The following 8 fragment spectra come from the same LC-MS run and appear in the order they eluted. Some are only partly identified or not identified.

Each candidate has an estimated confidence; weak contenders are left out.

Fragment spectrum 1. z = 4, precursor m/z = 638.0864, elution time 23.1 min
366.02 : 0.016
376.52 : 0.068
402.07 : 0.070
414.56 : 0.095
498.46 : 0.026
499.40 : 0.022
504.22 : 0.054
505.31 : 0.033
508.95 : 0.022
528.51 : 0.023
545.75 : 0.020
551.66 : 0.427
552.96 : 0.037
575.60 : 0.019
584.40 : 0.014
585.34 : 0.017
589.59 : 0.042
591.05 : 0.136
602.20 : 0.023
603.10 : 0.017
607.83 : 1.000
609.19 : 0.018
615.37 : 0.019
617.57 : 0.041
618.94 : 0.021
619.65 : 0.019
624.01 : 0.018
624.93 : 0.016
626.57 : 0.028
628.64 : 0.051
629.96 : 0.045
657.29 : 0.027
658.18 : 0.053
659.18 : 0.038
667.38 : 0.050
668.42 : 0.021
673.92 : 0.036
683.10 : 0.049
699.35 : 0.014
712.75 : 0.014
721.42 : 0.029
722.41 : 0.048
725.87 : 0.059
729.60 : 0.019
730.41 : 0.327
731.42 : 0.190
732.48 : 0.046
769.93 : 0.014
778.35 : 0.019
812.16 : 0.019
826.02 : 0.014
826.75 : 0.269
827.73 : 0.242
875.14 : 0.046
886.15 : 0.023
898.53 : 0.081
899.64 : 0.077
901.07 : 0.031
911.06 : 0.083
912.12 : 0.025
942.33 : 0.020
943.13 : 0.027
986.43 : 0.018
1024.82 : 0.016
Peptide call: (tmt)-LGQSDPAPLQHQMDIYQK(tmt) with a sodium ion in place of a proton (+21.982 Da); the site is not settled
Estimated confidence: 90%
Labelled peaks: {"504.22": "y2", "667.38": "y3", "721.42": "y9^2", "826.75": "y11^2", "551.66": "y11^3", "528.51": "b3", "730.41": "b5", "414.56": "b6^2", "898.53": "b7", "618.94": "b10^2", "668.42": "y3+i", "731.42": "b5+i"}

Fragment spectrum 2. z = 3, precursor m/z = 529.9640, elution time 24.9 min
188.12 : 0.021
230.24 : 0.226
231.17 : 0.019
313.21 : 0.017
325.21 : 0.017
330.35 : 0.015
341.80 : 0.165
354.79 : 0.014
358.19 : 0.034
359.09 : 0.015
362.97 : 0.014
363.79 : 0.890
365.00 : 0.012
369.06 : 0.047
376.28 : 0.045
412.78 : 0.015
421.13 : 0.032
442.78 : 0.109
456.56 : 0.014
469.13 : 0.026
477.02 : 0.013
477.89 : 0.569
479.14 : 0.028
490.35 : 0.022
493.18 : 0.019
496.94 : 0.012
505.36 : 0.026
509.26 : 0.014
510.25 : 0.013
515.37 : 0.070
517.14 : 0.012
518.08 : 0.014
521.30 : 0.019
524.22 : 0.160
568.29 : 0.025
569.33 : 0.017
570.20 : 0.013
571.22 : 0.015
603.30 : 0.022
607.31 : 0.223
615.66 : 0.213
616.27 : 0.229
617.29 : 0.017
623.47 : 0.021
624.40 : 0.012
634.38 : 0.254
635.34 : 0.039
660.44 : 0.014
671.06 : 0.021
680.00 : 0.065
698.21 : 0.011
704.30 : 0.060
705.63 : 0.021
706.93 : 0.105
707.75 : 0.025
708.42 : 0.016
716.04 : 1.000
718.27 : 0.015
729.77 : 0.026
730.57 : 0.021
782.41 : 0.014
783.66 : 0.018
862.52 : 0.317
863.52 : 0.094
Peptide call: (tmt)-QFELDTLNK(tmt) + a sodium ion in place of a proton (+21.982 Da) (site open)
Estimated confidence: 90%
Labelled peaks: {"376.28": "y1", "490.35": "y2", "603.30": "y3", "477.89": "y6^2", "615.66": "y8^2", "358.19": "b1", "505.36": "b2", "634.38": "b3", "442.78": "b5^2", "524.22": "precursor-H2O^3", "635.34": "b3+i"}

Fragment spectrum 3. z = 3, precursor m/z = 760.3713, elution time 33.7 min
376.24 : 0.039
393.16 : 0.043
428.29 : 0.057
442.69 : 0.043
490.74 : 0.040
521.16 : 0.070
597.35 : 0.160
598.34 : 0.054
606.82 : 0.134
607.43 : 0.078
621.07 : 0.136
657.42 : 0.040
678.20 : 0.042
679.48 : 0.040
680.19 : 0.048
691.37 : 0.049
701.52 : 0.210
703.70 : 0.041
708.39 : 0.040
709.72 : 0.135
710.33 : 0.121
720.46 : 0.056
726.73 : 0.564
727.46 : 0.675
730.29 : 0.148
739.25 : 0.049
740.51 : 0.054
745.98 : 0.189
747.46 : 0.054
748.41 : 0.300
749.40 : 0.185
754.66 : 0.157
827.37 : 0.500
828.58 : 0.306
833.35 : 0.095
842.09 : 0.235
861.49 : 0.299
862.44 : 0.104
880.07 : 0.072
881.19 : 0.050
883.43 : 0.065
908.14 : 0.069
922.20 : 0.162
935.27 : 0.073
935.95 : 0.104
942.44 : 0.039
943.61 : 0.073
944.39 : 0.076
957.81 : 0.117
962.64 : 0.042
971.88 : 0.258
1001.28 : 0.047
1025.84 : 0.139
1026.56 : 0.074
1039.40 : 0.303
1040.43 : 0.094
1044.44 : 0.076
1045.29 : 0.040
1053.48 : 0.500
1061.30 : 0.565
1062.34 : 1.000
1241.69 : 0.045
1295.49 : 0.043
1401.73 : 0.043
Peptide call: (tmt)-YQLNLPPYPDTEC(cam)VYR, carrying a sodium ion in place of a proton (+21.982 Da) at an undetermined site
Estimated confidence: 90%
Labelled peaks: {"597.35": "y4", "827.37": "y6", "1061.30": "y8", "709.72": "y11^2", "880.07": "y14^2", "393.16": "b1", "521.16": "b2", "748.41": "b4", "861.49": "b5", "726.73": "b10^2", "842.09": "b12^2", "922.20": "b13^2", "971.88": "b14^2", "1053.48": "b15^2", "708.39": "y5-H2O", "962.64": "b14-H2O^2", "720.46": "a4", "754.66": "precursor-H2O^3", "598.34": "y4+i", "749.40": "b4+i", "862.44": "b5+i"}

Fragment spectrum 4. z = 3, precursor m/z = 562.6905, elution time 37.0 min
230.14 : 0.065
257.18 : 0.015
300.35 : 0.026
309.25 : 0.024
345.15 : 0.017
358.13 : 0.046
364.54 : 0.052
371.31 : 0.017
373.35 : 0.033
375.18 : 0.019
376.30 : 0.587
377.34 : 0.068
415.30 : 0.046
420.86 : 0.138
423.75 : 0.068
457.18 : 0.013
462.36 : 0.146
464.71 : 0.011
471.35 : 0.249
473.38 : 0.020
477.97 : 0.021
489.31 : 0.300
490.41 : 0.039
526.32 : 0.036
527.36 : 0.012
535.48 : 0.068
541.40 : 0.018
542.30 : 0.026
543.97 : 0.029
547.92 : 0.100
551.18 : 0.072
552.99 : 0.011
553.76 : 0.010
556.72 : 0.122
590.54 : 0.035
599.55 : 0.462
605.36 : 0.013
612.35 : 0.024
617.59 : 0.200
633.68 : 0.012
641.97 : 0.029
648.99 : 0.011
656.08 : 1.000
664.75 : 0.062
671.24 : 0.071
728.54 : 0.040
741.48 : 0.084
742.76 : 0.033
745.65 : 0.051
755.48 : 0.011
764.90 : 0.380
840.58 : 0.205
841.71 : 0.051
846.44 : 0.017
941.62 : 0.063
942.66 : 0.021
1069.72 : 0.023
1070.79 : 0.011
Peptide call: (tmt)-VLVAEVTQQLK(tmt)
Estimated confidence: 99%
Modified residues: a TMT 6/10/11-plex tag on the N-terminus and a TMT 6/10/11-plex tag on K11
Precursor mass error: +0.2 ppm
Intensity explained: 77%
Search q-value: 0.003
Labelled peaks: {"376.30": "y1", "489.31": "y2", "617.59": "y3", "309.25": "y3^2", "745.65": "y4", "373.35": "y4^2", "423.75": "y5^2", "473.38": "y6^2", "541.40": "b3", "612.35": "b4", "741.48": "b5", "840.58": "b6", "420.86": "b6^2", "941.62": "b7", "1069.72": "b8", "535.48": "b8^2", "599.55": "b9^2", "656.08": "b10^2", "728.54": "y4-NH3", "462.36": "b7-H2O^2", "526.32": "b8-H2O^2", "590.54": "b9-H2O^2", "471.35": "b7^2 or y2-H2O", "556.72": "precursor-H2O^3", "377.34": "y1+i", "490.41": "y2+i", "841.71": "b6+i", "942.66": "b7+i", "1070.79": "b8+i"}

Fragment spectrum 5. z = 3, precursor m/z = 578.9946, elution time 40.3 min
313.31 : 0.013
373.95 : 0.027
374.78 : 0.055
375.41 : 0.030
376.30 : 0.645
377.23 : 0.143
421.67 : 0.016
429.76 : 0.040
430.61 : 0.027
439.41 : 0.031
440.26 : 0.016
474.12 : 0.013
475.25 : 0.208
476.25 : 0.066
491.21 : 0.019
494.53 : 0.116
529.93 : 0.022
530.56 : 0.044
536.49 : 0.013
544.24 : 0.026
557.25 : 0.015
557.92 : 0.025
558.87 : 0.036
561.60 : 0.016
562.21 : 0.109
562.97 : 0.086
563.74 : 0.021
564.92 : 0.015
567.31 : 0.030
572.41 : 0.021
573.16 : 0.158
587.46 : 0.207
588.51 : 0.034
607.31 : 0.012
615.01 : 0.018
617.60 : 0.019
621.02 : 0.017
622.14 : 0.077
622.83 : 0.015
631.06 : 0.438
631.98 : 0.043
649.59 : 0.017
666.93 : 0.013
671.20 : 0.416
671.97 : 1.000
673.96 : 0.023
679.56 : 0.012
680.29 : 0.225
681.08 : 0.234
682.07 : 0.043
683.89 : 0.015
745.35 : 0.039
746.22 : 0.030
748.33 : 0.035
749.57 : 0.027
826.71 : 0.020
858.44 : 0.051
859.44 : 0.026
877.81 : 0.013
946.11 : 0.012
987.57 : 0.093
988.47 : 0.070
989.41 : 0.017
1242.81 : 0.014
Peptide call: (tmt)-SLEN(deam)AIEWSVK(tmt)
Estimated confidence: 95%
Modified residues: a TMT 6/10/11-plex tag on the N-terminus, deamidation on N4 and a TMT 6/10/11-plex tag on K11
Precursor mass error: +0.8 ppm
Intensity explained: 58%
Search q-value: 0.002
Labelled peaks: {"376.30": "y1", "475.25": "y2", "562.21": "y3", "748.33": "y4", "374.78": "y4^2", "439.41": "y5^2", "745.35": "b5", "858.44": "b6", "429.76": "b6^2", "987.57": "b7", "494.53": "b7^2", "587.46": "b8^2", "631.06": "b9^2", "680.29": "b10^2", "544.24": "y3-H2O", "671.20": "b10-H2O^2", "573.16": "precursor-H2O^3", "377.23": "y1+i", "476.25": "y2+i", "988.47": "b7+i"}

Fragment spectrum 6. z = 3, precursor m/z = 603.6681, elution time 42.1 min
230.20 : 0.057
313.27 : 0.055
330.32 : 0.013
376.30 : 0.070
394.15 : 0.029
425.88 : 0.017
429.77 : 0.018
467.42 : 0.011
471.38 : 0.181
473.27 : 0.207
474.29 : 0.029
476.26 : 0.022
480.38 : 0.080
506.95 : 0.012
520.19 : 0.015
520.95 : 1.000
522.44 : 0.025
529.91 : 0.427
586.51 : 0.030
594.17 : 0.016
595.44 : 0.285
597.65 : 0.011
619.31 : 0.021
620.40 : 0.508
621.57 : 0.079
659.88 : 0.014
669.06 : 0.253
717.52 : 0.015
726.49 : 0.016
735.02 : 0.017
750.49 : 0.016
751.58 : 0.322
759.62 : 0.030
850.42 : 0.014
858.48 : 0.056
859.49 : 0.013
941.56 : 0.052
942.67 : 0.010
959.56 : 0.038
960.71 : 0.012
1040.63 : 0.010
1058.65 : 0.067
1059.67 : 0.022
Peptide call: (tmt)-LEESAVTVMFD(-h2o)K(tmt)
Estimated confidence: 90%
Modified residues: a TMT 6/10/11-plex tag on the N-terminus, dehydration on D11 and a TMT 6/10/11-plex tag on K12
Precursor mass error: +1.6 ppm
Intensity explained: 90%
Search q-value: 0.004
Labelled peaks: {"376.30": "y1", "473.27": "y2", "620.40": "y3", "751.58": "y4", "476.26": "y6^2", "759.62": "b5", "858.48": "b6", "959.56": "b7", "480.38": "b7^2", "1058.65": "b8", "529.91": "b8^2", "595.44": "b9^2", "669.06": "b10^2", "941.56": "b7-H2O", "471.38": "b7-H2O^2", "520.95": "b8-H2O^2", "586.51": "b9-H2O^2", "474.29": "y2+i", "621.57": "y3+i", "859.49": "b6+i", "942.67": "b7-H2O+i", "960.71": "b7+i", "1059.67": "b8+i"}

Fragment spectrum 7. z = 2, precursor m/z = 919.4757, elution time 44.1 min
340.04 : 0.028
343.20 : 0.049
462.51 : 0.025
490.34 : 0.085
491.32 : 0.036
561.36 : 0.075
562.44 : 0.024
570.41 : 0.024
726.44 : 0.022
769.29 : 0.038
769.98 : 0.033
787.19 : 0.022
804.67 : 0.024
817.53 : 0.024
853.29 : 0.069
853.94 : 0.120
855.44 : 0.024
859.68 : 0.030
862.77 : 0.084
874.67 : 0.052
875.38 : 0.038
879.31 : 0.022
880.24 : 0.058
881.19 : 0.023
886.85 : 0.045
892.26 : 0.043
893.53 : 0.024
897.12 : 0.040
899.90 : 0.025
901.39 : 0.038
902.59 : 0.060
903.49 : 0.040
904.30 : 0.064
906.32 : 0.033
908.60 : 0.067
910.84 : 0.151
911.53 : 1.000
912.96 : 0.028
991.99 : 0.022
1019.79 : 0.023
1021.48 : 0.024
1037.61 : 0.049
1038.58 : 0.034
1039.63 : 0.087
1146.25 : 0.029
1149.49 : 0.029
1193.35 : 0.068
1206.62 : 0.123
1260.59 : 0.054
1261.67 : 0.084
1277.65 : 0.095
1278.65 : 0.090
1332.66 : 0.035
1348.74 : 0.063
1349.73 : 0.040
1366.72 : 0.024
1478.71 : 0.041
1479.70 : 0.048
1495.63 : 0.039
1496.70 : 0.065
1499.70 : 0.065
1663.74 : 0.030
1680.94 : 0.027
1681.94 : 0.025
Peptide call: no reliable match

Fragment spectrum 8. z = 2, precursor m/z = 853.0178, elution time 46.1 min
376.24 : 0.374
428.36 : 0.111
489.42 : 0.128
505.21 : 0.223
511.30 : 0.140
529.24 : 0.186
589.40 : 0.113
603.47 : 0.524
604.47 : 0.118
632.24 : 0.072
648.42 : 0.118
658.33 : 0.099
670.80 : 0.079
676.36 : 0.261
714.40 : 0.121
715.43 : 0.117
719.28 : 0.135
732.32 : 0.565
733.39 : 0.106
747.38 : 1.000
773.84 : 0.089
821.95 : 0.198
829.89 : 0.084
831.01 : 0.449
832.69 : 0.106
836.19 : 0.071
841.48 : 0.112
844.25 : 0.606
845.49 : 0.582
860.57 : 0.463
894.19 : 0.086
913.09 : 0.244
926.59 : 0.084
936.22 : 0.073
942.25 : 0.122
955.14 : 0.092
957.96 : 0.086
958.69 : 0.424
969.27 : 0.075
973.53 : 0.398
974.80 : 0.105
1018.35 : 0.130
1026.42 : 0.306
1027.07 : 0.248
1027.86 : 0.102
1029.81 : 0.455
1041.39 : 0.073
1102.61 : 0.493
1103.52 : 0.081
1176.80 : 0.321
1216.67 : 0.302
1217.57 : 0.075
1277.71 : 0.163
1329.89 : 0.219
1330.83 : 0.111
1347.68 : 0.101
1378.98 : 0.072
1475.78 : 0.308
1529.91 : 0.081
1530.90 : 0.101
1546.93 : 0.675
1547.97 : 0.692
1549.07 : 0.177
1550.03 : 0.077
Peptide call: (tmt)-PTTFAIIENLK(tmt)
Estimated confidence: 99%
Modified residues: a TMT 6/10/11-plex tag on the N-terminus and a TMT 6/10/11-plex tag on K11
Precursor mass error: -1.0 ppm
Intensity explained: 59%
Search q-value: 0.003
Labelled peaks: {"376.24": "y1", "489.42": "y2", "603.47": "y3", "732.32": "y4", "845.49": "y5", "958.69": "y6", "1029.81": "y7", "1176.80": "y8", "1277.71": "y9", "1378.98": "y10", "428.36": "b2", "529.24": "b3", "676.36": "b4", "747.38": "b5", "860.57": "b6", "973.53": "b7", "1102.61": "b8", "1216.67": "b9", "1329.89": "b10", "714.40": "y4-H2O", "511.30": "b3-H2O", "658.33": "b4-H2O", "648.42": "a4", "844.25": "precursor-H2O^2", "604.47": "y3+i", "733.39": "y4+i", "1103.52": "b8+i", "1217.57": "b9+i", "1330.83": "b10+i"}

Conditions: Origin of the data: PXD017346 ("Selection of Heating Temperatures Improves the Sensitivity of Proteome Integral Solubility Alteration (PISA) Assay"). Sample species: Homo sapiens. Lysates reduced (TCEP), alkylated (iodoacetamide), SP3 on-bead Lys-C/trypsin digestion, TMT labelling, pooling, high-pH reversed-phase fractionation into 24 fractions; LC-MS/MS with FAIMS on Orbitrap Fusion. Recorded for this sample: material: cell line lysate. Digested with trypsin. The instrument in this experiment was Orbitrap Fusion; ions were fragmented by CID. Fragment masses are of low resolution, good to about 0.5 m/z.